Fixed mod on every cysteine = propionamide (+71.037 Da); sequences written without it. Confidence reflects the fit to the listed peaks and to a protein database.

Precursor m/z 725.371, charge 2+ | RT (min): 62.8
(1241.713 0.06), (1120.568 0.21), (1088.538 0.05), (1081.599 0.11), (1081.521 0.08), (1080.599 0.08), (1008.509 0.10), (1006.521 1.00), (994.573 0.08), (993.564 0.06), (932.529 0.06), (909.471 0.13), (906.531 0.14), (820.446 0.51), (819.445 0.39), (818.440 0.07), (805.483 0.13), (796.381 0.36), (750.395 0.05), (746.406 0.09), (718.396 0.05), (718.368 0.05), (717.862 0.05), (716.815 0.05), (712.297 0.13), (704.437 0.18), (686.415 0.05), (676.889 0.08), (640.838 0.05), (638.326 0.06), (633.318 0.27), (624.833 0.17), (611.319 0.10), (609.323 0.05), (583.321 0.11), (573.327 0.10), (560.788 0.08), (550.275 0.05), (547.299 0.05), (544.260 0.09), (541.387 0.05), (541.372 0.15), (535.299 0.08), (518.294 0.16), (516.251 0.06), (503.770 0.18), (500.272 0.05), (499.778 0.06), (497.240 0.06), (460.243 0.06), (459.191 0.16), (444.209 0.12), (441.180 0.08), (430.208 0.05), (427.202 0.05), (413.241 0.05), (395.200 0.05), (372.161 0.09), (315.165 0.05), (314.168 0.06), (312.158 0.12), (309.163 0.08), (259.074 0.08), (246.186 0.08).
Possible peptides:
* DTINPLYDETLR - very high, 99%
Modifications: none | Monoisotopic mass: 1448.7147 Da | Cleavages seen: 6 of 11 | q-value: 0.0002 | Source protein: Synaptotagmin-like protein 4 (SYTL4, Q96C24) | Location: 418-429 | Protein's organism: Homo sapiens | Precursor neutral mass: 1448.727 Da | Order not shown by the fragments: D1-I3, E9-R12
Assignments: y4 = 518.294; y5 = 633.318; y6 = 796.381; y7 = 909.471; y8 = 1006.521; y8++ = 503.770; y9 = 1120.568; y9++ = 560.788; b4 = 444.209; b3-H2O = 312.158

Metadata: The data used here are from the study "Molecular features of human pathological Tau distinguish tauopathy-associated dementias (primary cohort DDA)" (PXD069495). The sample under study is from Homo sapiens. Pathological Tau was isolated from post-mortem brains of people with different tauopathies (Alzheimer disease, familial AD, chronic traumatic encephalopathy, corticobasal degeneration, Pick's disease, progressive supranuclear palsy, dementia with Lewy bodies) and healthy controls to map disease-specific post-translational modifications. This subset holds data-dependent acquisition runs of sarkosyl-insoluble Tau fractions from Alzheimer disease and chronic traumatic encephalopathy cases. Experimental condition: material: cerebral cortex; clinical group: Alzheimer disease; extract: sarkosyl-insoluble fraction. Enzyme: trypsin. The instrument was timsTOF Pro.